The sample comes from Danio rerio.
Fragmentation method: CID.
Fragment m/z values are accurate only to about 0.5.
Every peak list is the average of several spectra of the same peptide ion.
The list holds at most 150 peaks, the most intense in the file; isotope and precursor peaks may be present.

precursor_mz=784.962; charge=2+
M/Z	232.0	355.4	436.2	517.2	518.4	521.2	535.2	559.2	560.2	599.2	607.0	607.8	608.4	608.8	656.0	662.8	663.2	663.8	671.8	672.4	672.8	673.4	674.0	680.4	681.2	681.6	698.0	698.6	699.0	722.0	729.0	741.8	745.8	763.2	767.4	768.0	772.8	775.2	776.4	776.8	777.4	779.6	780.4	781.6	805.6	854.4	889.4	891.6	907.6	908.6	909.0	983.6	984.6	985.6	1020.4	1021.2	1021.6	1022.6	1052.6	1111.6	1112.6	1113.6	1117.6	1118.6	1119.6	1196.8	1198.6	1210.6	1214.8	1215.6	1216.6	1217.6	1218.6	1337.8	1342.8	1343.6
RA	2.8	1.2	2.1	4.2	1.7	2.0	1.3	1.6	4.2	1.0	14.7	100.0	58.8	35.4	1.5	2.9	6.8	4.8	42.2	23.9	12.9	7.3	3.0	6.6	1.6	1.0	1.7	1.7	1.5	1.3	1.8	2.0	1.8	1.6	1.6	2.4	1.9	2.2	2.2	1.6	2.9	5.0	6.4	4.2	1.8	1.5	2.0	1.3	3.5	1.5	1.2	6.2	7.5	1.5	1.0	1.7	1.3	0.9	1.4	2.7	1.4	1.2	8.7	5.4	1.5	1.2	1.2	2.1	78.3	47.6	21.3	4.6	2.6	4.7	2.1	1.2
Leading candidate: LIKPPIQVYGVEGR
Posterior probability: 0.99
Other contenders: none found
Modifications: none | Calculated mass: 1567.9086 Da | Matched intensity: 43% | Residues whose order the peaks leave open: P5-I6, G10-E12, G13-R14
Identified fragments: 232.0 [y2] | 517.2 [y5] | 607.8 [y11^2] | 671.8 [y12^2] | 680.4 [y6] | 779.6 [y7] | 907.6 [y8] | 908.6 [y8 M+1] | 1117.6 [y10] | 1118.6 [y10 M+1] | 1214.8 [y11] | 1337.8 [b12] | 1342.8 [y12]